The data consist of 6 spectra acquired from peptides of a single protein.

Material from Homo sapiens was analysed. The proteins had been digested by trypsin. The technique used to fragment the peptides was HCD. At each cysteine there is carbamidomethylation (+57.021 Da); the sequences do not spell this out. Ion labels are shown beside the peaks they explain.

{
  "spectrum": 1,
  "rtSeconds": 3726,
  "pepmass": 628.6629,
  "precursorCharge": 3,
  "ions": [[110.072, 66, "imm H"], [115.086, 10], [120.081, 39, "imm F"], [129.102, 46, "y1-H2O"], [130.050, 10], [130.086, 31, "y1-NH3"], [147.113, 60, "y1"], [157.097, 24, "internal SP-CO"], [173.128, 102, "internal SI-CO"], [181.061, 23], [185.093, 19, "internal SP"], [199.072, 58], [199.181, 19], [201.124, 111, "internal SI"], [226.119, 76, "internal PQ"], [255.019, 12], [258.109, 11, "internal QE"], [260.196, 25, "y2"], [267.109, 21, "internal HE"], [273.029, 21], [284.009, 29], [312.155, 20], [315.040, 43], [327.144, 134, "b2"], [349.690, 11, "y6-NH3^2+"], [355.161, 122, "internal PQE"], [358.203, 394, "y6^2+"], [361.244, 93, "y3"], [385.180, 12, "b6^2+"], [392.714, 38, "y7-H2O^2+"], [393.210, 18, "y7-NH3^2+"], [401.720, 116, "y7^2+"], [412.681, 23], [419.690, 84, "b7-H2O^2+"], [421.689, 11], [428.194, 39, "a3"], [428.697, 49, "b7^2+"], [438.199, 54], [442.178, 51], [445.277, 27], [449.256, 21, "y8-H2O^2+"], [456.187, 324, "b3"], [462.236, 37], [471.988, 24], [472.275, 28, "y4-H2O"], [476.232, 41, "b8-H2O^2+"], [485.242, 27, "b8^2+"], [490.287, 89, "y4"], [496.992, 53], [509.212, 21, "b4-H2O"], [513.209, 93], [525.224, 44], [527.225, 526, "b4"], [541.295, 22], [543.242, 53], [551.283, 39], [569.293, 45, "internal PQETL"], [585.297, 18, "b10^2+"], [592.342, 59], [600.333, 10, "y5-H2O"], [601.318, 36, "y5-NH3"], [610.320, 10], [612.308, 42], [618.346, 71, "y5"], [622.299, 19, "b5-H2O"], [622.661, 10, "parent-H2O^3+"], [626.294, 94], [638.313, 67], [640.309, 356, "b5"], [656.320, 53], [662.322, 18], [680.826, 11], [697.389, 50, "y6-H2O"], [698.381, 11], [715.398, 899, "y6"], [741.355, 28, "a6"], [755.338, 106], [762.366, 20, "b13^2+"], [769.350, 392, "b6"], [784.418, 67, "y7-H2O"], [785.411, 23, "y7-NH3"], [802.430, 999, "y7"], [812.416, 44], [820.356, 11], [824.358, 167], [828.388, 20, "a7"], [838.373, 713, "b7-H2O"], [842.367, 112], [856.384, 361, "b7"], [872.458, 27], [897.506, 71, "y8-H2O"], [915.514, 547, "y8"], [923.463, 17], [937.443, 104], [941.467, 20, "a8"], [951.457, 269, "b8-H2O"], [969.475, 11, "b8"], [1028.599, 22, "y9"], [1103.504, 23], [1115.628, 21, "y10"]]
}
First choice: (+42.01)-FHEALESILSPQETLK (99%)

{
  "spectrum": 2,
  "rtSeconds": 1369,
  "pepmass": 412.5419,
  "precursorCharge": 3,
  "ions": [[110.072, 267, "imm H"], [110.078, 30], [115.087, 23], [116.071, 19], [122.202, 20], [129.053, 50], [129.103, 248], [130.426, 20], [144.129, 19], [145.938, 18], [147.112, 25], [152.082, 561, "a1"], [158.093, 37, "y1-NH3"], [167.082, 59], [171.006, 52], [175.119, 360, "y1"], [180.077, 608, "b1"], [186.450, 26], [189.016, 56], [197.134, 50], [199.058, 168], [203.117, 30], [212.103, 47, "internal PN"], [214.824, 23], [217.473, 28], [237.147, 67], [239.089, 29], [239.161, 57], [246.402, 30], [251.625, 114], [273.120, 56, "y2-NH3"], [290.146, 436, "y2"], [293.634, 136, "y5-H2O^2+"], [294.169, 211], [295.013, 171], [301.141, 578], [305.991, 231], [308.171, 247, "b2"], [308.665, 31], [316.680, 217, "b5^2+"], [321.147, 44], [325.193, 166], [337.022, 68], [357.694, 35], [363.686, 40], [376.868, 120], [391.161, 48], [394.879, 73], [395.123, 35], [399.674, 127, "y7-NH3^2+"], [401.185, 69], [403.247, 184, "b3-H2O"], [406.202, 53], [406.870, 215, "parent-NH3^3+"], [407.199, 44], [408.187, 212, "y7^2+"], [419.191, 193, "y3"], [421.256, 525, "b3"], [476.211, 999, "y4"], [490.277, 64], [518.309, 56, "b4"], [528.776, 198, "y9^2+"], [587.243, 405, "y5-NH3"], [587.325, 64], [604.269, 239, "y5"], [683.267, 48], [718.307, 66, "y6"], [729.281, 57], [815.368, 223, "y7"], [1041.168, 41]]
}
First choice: (+42.01)-HKLPNQGEDR (99%)

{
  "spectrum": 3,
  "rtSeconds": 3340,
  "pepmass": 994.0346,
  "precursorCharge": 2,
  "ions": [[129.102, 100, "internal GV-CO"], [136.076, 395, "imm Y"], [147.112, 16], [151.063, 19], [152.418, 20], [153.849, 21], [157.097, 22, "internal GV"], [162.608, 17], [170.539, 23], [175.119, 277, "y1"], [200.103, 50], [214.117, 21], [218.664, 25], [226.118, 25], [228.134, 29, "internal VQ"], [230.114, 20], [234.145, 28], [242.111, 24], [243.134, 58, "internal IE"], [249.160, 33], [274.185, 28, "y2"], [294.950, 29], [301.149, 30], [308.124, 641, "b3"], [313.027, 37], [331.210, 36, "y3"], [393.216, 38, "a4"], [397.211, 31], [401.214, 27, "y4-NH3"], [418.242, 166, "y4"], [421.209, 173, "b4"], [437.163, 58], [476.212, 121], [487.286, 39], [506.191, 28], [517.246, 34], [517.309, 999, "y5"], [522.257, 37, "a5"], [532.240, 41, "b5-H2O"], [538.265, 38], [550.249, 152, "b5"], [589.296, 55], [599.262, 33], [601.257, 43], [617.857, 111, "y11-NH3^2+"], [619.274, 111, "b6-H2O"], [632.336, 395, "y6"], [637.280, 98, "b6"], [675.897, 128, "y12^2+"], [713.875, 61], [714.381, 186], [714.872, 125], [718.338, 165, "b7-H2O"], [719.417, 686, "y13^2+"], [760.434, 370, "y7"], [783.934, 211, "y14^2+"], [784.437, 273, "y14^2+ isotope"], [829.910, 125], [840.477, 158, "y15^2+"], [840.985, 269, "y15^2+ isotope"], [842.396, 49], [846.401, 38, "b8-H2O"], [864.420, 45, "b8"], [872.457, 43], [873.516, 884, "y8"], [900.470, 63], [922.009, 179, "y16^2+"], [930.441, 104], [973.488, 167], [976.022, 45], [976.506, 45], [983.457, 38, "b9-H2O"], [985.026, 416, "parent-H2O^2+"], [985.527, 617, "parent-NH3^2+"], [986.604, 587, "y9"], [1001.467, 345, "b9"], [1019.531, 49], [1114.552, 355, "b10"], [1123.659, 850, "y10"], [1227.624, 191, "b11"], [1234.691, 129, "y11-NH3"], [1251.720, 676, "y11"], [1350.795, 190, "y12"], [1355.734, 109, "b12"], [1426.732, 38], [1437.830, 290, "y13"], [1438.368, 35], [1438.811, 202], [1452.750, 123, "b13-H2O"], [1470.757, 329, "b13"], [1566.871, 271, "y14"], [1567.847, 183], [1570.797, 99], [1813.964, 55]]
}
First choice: SGYIESVQHILKDVSGVR (99%)

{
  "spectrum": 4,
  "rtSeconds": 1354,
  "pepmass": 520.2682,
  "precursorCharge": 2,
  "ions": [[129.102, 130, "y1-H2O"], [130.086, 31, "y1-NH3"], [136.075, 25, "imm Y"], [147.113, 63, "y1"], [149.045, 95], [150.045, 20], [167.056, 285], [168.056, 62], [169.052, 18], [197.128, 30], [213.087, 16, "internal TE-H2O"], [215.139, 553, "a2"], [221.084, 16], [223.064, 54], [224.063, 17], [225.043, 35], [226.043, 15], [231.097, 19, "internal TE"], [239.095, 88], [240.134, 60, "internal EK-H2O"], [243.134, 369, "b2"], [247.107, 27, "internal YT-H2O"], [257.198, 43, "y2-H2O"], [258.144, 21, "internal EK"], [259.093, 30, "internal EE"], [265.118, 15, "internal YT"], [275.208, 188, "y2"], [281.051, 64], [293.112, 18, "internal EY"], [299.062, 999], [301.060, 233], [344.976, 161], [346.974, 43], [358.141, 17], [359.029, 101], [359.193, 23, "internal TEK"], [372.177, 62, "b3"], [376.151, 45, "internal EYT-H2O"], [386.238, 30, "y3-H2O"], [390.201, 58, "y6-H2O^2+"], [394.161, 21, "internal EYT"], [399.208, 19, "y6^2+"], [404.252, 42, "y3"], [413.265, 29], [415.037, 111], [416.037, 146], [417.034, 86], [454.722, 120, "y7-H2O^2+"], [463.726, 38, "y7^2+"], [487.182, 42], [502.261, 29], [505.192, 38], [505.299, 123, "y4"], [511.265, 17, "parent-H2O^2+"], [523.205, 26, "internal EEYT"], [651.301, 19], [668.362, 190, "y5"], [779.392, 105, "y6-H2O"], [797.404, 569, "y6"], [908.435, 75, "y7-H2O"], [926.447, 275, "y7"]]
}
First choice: LEEYTEKK (99%)

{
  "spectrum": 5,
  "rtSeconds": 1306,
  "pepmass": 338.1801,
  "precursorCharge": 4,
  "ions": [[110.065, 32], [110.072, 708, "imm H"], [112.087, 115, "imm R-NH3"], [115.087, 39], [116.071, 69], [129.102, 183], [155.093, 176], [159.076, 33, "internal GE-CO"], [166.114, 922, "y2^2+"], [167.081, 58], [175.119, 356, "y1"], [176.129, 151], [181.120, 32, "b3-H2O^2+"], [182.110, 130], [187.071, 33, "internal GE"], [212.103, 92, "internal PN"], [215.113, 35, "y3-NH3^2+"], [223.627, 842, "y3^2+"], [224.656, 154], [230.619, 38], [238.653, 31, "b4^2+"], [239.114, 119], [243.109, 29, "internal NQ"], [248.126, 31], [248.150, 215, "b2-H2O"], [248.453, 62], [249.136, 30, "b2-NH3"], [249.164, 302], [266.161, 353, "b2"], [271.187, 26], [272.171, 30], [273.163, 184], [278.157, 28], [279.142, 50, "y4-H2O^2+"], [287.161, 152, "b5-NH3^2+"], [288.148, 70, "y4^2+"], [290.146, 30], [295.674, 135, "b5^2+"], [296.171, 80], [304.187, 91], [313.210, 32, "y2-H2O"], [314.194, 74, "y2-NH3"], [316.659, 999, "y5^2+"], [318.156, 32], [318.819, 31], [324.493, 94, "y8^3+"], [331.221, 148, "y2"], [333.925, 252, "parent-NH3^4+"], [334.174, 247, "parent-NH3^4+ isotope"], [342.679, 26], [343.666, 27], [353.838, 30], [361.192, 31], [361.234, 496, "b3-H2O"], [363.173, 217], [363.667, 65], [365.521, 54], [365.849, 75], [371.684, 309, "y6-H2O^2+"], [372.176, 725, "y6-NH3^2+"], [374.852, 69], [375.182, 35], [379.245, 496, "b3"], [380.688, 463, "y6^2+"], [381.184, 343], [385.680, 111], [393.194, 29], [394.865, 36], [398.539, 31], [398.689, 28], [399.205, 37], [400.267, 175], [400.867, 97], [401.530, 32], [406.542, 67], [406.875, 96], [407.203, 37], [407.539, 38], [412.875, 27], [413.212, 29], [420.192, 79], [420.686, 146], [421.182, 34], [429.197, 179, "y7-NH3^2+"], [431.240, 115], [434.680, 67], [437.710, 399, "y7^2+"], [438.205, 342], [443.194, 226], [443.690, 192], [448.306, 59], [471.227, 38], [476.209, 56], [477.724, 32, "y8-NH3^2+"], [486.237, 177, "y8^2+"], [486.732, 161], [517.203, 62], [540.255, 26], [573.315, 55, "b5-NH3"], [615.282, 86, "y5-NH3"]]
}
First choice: HKLPNQGEDRR (99%)

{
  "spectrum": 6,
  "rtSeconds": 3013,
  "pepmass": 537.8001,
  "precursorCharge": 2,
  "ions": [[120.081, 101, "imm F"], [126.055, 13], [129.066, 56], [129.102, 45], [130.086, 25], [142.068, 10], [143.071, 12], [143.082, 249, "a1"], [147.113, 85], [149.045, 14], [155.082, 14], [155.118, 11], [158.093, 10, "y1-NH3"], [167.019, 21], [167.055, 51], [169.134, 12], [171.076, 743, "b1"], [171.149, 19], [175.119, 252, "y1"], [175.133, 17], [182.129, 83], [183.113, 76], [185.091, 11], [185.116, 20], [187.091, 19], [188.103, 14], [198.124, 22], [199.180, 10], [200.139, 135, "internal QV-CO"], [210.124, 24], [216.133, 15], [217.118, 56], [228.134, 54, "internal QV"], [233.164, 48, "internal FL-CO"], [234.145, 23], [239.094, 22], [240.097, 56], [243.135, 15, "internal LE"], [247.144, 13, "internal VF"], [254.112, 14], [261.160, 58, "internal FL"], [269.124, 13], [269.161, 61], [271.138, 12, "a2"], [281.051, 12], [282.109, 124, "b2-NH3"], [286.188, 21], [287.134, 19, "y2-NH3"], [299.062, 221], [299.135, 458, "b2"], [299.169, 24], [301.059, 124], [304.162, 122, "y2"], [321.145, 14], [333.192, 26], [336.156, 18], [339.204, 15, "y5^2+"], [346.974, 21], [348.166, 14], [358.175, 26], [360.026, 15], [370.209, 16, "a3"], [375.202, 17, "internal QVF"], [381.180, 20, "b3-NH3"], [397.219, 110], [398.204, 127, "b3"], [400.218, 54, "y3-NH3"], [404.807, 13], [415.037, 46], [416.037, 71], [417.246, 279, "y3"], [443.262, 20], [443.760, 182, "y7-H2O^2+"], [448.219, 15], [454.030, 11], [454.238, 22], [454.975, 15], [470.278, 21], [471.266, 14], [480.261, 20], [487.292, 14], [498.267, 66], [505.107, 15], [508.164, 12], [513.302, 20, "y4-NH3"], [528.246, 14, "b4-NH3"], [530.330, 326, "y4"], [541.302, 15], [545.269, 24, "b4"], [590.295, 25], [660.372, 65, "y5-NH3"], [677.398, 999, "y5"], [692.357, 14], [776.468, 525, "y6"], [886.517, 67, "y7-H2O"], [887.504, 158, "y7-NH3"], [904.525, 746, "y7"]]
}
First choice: (+42.01)-QQVFLLER (99%)

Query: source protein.
Mitochondrial genome maintenance exonuclease 1 (MGME1, Q9BQP7).

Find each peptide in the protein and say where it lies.
HKLPNQGEDR (85-94), HKLPNQGEDRR (85-95), QQVFLLER (144-151), FHEALESILSPQETLK (179-194), SGYIESVQHILKDVSGVR (203-220), LEEYTEKK (325-332).

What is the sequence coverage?
The coverage comes to 61 of 344 residues, or 18%.